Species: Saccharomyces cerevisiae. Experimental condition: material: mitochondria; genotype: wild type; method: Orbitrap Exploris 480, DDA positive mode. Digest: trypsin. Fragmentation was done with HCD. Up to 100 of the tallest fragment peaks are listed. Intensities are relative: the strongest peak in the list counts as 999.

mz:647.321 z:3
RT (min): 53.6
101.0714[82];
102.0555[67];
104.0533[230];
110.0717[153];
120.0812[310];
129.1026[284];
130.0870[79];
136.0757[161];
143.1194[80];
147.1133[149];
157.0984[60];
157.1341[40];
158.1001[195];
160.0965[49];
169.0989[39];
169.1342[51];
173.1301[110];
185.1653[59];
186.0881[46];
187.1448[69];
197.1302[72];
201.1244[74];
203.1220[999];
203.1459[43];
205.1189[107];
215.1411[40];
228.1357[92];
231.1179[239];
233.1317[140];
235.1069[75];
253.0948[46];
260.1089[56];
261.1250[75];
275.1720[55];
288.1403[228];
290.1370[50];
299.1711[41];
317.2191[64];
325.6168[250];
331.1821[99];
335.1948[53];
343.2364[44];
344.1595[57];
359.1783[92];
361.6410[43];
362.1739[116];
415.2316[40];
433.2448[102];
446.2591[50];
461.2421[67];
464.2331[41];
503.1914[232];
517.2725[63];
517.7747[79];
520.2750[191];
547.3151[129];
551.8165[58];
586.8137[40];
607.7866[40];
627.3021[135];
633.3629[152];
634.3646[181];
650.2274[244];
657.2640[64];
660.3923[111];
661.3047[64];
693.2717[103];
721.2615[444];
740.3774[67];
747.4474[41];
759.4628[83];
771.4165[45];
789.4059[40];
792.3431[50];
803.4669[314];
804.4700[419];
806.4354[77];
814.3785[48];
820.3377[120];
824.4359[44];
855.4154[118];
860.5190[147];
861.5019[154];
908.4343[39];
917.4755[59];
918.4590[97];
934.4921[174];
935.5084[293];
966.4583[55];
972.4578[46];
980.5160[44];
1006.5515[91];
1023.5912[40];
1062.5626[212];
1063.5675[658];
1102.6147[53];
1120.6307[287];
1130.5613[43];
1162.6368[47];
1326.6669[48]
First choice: HDSYM[+15.9949]AVPYTVITEGIK (confidence 99%)
Modified residues: oxidation on M5; Theoretical neutral mass: 1938.9397 Da; Cleavages seen: 13 of 16; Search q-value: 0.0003; From protein: 5-demethoxyubiquinone hydroxylase, mitochondrial (CAT5, P41735); Protein positions: 204-220; Protein's organism: Saccharomyces cerevisiae; Measured neutral mass: 1938.941 Da
Assigned peaks: 147.1133 is y1 | 317.2191 is y3 | 446.2591 is y4 | 547.3151 is y5 | 660.3923 is y6 | 759.4628 is y7 | 860.5190 is y8 | 1023.5912 is y9 | 1120.6307 is y10 | 253.0948 is b2 | 503.1914 is b4 | 650.2274 is b5 | 325.6168 is b5 2+ | 721.2615 is b6 | 820.3377 is b7 | 129.1026 is y1-H2O | 130.0870 is y1-NH3 | 1006.5515 is y9-NH3 | 1102.6147 is y10-H2O | 551.8165 is y10-H2O 2+ | 657.2640 is b6-CH4SO | 693.2717 is a6 | 792.3431 is a7 | 344.1595 is int. PYT-H2O | 362.1739 is int. PYT | 461.2421 is int. VPYT | 102.0555 is immonium E | 104.0533 is immonium M | 110.0717 is immonium H | 136.0757 is immonium Y